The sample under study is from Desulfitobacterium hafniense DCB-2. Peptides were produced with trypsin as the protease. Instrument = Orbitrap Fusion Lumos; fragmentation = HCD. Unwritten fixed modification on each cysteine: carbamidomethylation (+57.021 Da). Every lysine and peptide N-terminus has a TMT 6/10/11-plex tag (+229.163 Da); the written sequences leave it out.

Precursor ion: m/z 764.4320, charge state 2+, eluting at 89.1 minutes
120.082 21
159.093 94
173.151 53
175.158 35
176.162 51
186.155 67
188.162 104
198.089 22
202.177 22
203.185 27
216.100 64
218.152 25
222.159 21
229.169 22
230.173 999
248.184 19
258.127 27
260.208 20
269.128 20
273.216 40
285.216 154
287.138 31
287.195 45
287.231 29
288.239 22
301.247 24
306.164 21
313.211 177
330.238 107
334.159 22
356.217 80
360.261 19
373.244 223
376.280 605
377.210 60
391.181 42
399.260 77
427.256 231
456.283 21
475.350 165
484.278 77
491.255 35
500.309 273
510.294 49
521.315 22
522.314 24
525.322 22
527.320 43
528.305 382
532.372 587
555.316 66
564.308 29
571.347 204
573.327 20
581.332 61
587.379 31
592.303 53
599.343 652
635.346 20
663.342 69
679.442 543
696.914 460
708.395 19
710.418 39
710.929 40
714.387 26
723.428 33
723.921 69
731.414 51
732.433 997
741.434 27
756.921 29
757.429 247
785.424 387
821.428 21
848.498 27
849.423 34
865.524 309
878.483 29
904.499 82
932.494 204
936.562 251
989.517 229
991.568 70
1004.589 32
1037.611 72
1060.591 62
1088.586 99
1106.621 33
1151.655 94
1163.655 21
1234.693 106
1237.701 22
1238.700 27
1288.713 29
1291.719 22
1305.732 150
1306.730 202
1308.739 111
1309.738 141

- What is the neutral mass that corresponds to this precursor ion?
  The value is 1526.849 Da, the product of (m/z − 1.00728) and 2.

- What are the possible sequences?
  M[Oxidation]NTAWFGVK, very strong, 99%

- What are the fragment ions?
  230.17 intact tag, 732.43 precursor-CH4SO++, 599.34 b4-CH4SO, 376.28 y1, 532.37 y3, 679.44 y4, 785.42 b5-CH4SO, 528.31 b3-CH4SO, 865.52 y5, 936.56 y6, 427.26 b2-CH4SO, 989.52 b7-CH4SO, 932.49 b6-CH4SO, 475.35 y2, 1088.59 b8-CH4SO, 1151.66 y8, 159.09 imm. W, 1037.61 y7, 663.34 b4, 377.21 b1, 592.30 b3, 391.18 internal-WFG, 491.26 b2, 849.42 b5, 287.14 internal-NTA, 564.31 a3, 848.50 y5-NH3, 821.43 a5, 120.08 imm. F, 635.35 a4, 269.13 internal-NTA-H2O

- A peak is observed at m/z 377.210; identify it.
  The ion at m/z 377.210 is b1, corresponding to the first residue (M), charge 1+.

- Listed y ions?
  y1, y2, y3, y4, y5, y6, y7 and y8.

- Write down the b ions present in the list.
  b1, b2, b3, b4 and b5.

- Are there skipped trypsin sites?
  Missed sites: 0.